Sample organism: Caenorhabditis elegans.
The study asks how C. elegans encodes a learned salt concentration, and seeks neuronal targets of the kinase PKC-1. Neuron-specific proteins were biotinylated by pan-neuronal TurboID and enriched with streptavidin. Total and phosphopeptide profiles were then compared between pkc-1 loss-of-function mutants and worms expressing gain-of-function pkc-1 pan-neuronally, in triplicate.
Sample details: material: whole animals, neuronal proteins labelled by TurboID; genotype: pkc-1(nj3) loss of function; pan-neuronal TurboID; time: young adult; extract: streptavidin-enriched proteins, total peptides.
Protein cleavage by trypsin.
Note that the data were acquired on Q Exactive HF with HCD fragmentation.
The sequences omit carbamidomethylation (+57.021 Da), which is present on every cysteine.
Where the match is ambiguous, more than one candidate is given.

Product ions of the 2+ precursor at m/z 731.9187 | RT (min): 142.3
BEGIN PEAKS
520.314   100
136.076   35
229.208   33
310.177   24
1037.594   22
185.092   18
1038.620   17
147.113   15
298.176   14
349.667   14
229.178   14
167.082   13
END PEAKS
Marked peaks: y(1) 147.113 | y(2) 310.177 | y(4) 520.314 | y(9) 1037.594 | PS-H2O internal 167.082 | PS internal 185.092 | PSL internal 298.176 | Y immonium 136.076
Best candidate: GAPSLFASLVPLYK (0.90)
Elemental formula: C71H111N15O18
Calculated mass: 1461.8232 Da
Precursor mass error: -0.2 ppm
Share of listed intensity explained: 76%
Bond coverage: 4 of 13
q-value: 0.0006
From protein: N-alpha-acetyltransferase 16, NatA auxiliary subunit (hpo-29, Q8WTL6)
Residues: 327-340
Observed mass: 1461.823 Da
Residues the ladder does not order: G1-L5, F6-V10, P11-L12